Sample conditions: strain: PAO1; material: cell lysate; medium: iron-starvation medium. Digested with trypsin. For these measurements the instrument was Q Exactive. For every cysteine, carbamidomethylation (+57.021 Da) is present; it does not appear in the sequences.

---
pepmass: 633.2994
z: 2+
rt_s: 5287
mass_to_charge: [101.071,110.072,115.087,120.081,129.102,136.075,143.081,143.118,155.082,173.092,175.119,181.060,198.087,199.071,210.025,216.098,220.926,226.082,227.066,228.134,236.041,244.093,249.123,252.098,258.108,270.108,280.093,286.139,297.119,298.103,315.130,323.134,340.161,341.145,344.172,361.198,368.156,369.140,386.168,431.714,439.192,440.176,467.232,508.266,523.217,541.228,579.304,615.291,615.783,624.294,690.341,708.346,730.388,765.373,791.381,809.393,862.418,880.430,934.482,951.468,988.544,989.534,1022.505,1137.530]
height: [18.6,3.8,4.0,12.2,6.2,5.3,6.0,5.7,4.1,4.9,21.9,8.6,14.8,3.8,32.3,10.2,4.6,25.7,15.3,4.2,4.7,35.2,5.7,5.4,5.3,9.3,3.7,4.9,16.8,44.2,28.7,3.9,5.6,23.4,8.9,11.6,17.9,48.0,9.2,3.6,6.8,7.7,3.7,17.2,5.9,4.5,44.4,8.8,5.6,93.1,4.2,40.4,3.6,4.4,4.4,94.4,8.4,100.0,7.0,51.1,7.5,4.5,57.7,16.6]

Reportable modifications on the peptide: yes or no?
No reportable modification.

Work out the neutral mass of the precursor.
1264.584 Da, calculated as (m/z − 1.00728) × 2.

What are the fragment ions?
y7: 880.43
y6: 809.39
precursor-H2O++: 624.29
y9: 1022.51
y8: 951.47
b4-NH3: 369.14
y4: 579.30
b3-NH3: 298.10
y5: 708.35
b2: 244.09
b3: 315.13
b2-H2O: 226.08
y1: 175.12
a1: 101.07
b4-H2O: 368.16
y3: 508.27
b3-H2O: 297.12
y10: 1137.53
b2-NH3: 227.07
Imm-F: 120.08
y2: 361.20
a2: 216.10
b4: 386.17
y2-NH3: 344.17
y7-H2O: 862.42
b5-NH3: 440.18
b5-H2O: 439.19
internal AA: 143.08
internal DAA: 258.11
internal AT: 173.09
b6-NH3: 541.23
y6-H2O: 791.38
y5-H2O: 690.34
internal AT-H2O: 155.08
internal AA-CO: 115.09
y8-H2O++: 467.23
y7-H2O++: 431.71

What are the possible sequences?
QDAAATEAFWR
Estimated probability: 99%

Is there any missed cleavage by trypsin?
None present.

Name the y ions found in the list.
y1, y2, y3, y4, y5, y6, y7, y8, y9 and y10.